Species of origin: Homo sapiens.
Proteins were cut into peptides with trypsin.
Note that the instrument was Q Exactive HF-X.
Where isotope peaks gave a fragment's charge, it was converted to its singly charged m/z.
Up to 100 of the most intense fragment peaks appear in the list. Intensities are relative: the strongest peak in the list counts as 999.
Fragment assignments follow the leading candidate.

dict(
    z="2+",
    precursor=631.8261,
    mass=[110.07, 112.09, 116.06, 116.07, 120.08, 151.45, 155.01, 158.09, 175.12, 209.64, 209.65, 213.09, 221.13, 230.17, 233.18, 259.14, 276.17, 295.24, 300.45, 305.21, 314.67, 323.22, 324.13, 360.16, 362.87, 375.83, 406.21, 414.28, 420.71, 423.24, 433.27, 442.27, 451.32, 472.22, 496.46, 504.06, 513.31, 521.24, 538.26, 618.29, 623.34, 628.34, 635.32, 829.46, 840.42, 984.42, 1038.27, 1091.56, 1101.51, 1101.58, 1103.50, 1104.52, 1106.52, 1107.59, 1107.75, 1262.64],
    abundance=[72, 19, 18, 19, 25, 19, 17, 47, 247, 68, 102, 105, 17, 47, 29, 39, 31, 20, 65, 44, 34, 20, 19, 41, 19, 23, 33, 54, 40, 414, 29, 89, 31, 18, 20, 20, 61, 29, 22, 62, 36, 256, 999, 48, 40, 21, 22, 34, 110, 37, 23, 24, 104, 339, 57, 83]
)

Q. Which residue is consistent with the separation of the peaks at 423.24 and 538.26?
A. The gap is 115.02, which matches aspartate (D), residue mass 115.03.

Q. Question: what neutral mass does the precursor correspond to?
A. The expression (m/z − 1.00728) × 2 evaluates to 1261.638 Da.

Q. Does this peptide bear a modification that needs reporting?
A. Yes. Modification list: a TMTpro tag on the N-terminus.

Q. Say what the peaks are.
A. imm H 110.07, imm R-NH3 112.09, imm F 120.08, y1-NH3 158.09, y1 175.12, internal DP 213.09, y2-NH3 259.14, y2 276.17, tag ion 305.21, internal PDF 360.16, y3-NH3 406.21, a1 414.28, b5++ 420.71, y3 423.24, b1 442.27, b2 513.31, y4-NH3 521.24, y4 538.26, y5-NH3 618.29, b3 628.34, y5 635.32, b5 840.42, parent 1262.64

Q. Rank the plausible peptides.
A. [+304.2071]-HADPDFTR
Certainty: secure, 99%

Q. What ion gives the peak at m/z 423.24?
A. The signal at m/z 423.24 corresponds to y3, namely the last 3 residues (FTR), charge 1+.

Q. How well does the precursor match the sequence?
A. theoretical_mz=631.8261; error=0.0 ppm.

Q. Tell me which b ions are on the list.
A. b1, b2, b3 and b5.

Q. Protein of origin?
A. Inter-alpha-trypsin inhibitor heavy chain H2 (ITIH2, P19823), residues 574 to 581.